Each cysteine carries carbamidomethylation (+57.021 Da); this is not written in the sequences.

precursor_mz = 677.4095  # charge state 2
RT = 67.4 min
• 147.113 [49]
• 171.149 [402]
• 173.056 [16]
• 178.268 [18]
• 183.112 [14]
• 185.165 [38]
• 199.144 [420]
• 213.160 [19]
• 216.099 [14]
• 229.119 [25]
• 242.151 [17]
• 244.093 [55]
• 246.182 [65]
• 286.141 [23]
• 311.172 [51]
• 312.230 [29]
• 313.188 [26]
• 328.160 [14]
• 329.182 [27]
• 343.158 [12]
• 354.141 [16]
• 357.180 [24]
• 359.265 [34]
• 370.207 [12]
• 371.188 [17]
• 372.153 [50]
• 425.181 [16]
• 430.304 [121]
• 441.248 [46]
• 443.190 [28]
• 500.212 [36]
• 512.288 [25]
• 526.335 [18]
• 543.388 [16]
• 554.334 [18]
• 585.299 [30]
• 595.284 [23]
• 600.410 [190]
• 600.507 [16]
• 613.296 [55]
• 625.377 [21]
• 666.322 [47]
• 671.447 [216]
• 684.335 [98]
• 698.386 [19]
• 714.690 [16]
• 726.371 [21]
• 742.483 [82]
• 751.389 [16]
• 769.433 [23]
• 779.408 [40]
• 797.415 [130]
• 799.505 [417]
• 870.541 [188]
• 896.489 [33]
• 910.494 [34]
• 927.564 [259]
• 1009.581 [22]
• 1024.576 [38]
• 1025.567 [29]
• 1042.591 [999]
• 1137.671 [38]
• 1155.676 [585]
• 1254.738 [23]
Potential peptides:
#1 VVLN[Deamidated]GAGAAGIAIVK [confident]
PTMs: deamidation on N4 | Intensity explained: 79% | Cleavages seen: 14 of 14 | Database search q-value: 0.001 | Observed mass: 1352.804 Da | Order not fixed by the main ion series: none
Matched peaks: y12+ 1042.591, y13+ 1155.676, b2+ 199.144, y9+ 799.505, a2+ 171.149, y11+ 927.564, y7+ 671.447, y6+ 600.410, y10+ 870.541, y4+ 430.304, y8+ 742.483, y2+ 246.182, int N[Deamidated]GA 244.093, y1+ 147.113, int VL-CO 185.165, y3+ 359.265, y12-NH3+ 1025.567, b3+ 312.230, int AAGI 313.188, int LN[Deamidated] 229.119, int LN[Deamidated]GA 357.180, y14+ 1254.738, int LN[Deamidated]G 286.141, int VL 213.160, int AGI 242.151, int N[Deamidated]G 173.056, y5+ 543.388

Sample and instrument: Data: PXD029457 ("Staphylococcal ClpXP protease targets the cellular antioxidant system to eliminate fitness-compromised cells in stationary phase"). Sample organism: Staphylococcus aureus. Enzyme used for proteolysis: trypsin. Instrument: Orbitrap Fusion Lumos.